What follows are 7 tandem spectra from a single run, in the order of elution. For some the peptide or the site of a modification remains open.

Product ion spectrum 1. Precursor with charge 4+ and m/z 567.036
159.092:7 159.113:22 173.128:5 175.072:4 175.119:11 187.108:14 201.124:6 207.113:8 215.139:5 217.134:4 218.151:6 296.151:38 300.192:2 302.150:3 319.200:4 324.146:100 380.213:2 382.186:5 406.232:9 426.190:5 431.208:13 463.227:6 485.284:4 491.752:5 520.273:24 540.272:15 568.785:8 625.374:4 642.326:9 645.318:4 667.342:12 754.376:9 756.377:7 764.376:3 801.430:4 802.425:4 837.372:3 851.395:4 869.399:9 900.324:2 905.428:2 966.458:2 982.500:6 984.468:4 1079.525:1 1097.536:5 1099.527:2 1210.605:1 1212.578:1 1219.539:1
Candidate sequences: {"SVLNKESHSPFGLDSFNSTAK": "99%"}
Calculated mass: 2264.1073 Da
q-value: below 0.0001
What each peak is: y5 (520.27), a2 (159.11), b10^2 (540.27), b2 (187.11), y6 (667.34), y7 (754.38), y8 (869.40), y4 (406.23), b12^2 (642.33), b14^2 (756.38), y2-NH3 (201.12), y2 (218.15), b9 (982.50), b9^2 (491.75), y8-H2O (851.40), y3 (319.20), int PFG (302.15), b3 (300.19)

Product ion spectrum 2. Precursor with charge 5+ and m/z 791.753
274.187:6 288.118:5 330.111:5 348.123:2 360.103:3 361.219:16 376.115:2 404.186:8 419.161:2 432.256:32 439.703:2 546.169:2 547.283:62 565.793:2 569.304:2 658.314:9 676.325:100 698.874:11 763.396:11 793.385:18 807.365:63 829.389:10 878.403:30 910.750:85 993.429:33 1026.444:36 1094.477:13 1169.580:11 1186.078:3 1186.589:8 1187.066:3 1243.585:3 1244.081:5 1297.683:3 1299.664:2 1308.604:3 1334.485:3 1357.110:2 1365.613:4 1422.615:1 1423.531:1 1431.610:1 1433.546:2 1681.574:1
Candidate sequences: {"LIIREEEDGNKVEEEDGTKGEDEDMTDAMEDASVR": "90%"}
Calculated mass: 3953.7266 Da
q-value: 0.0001
What each peak is: y6 (676.33), b24^3 (910.75), y7 (807.37), y5 (547.28), b27^3 (1026.44), y9 (993.43), y4 (432.26), y8 (878.40), y3 (361.22), y10 (1094.48), b13^2 (763.40), b10 (1169.58), b12^2 (698.87), b22^3 (829.39), y6-H2O (658.31), y7^2 (404.19), y2 (274.19), b22^2 M+1 (1244.08), int TDA (288.12), int DMT-H2O (330.11), b24^2 (1365.61), b11 (1297.68), b22^2 (1243.59), int DED (360.10), int DMT (348.12), b24-NH3^2 (1357.11), int EDM (376.12), int MTDA (419.16), y8^2 (439.70), b25-NH3^2 (1422.62)

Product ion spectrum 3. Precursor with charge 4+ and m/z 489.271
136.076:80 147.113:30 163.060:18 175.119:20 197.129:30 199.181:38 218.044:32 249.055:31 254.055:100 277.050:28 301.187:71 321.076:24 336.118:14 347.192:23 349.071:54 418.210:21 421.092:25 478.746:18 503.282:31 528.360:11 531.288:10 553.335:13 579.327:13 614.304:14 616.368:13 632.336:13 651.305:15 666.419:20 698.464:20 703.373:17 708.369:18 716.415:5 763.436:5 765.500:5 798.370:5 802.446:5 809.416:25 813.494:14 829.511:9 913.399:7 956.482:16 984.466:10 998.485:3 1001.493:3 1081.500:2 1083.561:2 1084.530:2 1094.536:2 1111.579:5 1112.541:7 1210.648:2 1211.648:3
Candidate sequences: {"LINELNEREVQLGVAEK": "90%"}
Calculated mass: 1953.0531 Da
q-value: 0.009
What each peak is: a2 (199.18), y5 (503.28), y1 (147.11), b7-NH3 (809.42), y3 (347.19), y6 (616.37), b9 (1111.58), b10 M+1 (1211.65), b10 (1210.65), b9-NH3 (1094.54)
Apparently also in the isolation window: KDIPVLVATDVAAR, 3+, precursor 489.96. Ions: y1 (175.12), y5 (531.29), b5 (553.34), y6 (632.34), b6 (666.42), y7 (703.37), y8 (802.45)

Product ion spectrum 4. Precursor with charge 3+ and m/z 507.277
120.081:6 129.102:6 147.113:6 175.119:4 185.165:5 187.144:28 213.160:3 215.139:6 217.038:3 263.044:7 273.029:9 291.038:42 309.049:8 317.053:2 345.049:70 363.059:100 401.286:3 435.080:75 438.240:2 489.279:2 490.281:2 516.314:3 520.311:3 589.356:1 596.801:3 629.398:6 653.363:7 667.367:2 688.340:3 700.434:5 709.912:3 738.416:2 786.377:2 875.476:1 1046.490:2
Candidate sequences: {"TLLSTEHAFPYIK": "90%"}
Calculated mass: 1518.8082 Da
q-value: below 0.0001
What each peak is: a2 (187.14), imm. F (120.08), y1-H2O (129.10), y1 (147.11), b2 (215.14), y4 (520.31), y10^2 (596.80), y6 (738.42), y7^2 (438.24), y7 (875.48)

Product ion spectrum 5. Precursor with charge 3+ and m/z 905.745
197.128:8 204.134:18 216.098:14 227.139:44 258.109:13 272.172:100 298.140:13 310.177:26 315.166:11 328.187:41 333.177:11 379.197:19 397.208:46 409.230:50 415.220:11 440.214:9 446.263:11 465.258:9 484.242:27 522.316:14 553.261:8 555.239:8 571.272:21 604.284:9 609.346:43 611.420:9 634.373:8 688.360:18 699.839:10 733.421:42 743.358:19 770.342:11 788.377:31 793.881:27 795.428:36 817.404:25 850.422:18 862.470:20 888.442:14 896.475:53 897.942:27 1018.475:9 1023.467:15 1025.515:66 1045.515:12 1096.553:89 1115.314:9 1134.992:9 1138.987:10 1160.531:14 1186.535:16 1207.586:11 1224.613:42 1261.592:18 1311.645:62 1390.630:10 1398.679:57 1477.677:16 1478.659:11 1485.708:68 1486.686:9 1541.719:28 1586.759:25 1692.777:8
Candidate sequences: {"QEPEASQGPVSQSETDDIENQLEGK": "90%"}
Calculated mass: 2714.2155 Da
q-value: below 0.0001
What each peak is: y7 (817.40), y6 (688.36), y11 (1261.59), y2 (204.13), y13 (1477.68), b10 (1023.47), y10 (1160.53), b2 (258.11), y9 (1045.52), b7 (770.34), y3 (333.18), y4 (446.26), y3-H2O (315.17), y12 (1390.63), y15 (1692.78), b5 (555.24)

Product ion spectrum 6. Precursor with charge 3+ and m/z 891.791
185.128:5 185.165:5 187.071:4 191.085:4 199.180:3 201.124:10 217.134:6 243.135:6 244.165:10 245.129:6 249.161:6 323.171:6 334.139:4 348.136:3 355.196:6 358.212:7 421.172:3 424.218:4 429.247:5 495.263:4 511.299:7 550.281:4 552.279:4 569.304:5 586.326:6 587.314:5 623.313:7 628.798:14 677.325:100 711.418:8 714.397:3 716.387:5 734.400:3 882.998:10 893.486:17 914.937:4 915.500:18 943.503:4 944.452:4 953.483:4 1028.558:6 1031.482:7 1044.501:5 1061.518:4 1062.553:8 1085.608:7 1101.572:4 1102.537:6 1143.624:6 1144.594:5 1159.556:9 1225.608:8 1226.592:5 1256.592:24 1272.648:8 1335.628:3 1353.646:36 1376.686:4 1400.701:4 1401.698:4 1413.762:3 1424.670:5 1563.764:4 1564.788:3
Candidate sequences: {"YLSSVLASAPFLAPPGASSYAAGAGGYK": "90%"}
Calculated mass: 2672.3486 Da
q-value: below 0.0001
What each peak is: y15^2 (677.33), y15 (1353.65), y14 (1256.59), y14^2 (628.80), int LS (201.12), y13 (1159.56), y23^2 (1062.55), y7 (623.31), int PFL (358.21), y11 (1031.48), y12 (1102.54), int PF-CO (217.13), a2 (249.16), int PF (245.13), int APPG (323.17), int APFL (429.25), y16 (1424.67), int LA (185.13), b7-H2O (716.39), b5 (550.28), y10 (944.45), y6 (552.28), y5 (495.26), y4 (424.22), y15-H2O (1335.63), b7 (734.40)
Apparently also in the isolation window: MSFGEIEEDAYQEDLGFSLGHLGK, 3+, precursor 891.41. Ions: y5 (511.30), y7 (711.42), y9 (915.50), y11 (1143.62)

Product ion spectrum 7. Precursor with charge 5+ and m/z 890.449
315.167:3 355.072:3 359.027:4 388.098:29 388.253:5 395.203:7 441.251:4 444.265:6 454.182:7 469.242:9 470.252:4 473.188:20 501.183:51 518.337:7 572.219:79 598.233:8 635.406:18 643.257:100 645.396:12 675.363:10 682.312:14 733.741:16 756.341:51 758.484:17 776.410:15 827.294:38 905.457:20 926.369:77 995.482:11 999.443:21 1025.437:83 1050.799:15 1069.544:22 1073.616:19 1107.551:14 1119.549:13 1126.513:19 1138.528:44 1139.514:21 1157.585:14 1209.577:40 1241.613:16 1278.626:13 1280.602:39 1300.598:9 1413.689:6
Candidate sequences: {"MEPENKYLPELM[+15.9949]AEKDSLDPSFTHAMQLLSVEIEKIQK": "25%", "M[+15.9949]EPENKYLPELMAEKDSLDPSFTHAMQLLSVEIEKIQK": "20%", "MEPENKYLPELMAEKDSLDPSFTHAM[+15.9949]QLLSVEIEKIQK": "15%"}
These differ only in where the modification sits.
What each peak is for the first candidate: y9 (1073.62), y6 (758.48), y19^3 (733.74), y5 (645.40), y7^2 (444.27), y3 (388.25)

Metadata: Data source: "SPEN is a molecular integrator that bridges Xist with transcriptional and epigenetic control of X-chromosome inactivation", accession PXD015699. The sample material stems from Mus musculus. The sample: material: nuclear extract; extract: GFP-trap immunoprecipitate. Proteolysis was carried out with trypsin. Precursors were fragmented using HCD; instrument: Q Exactive HF-X.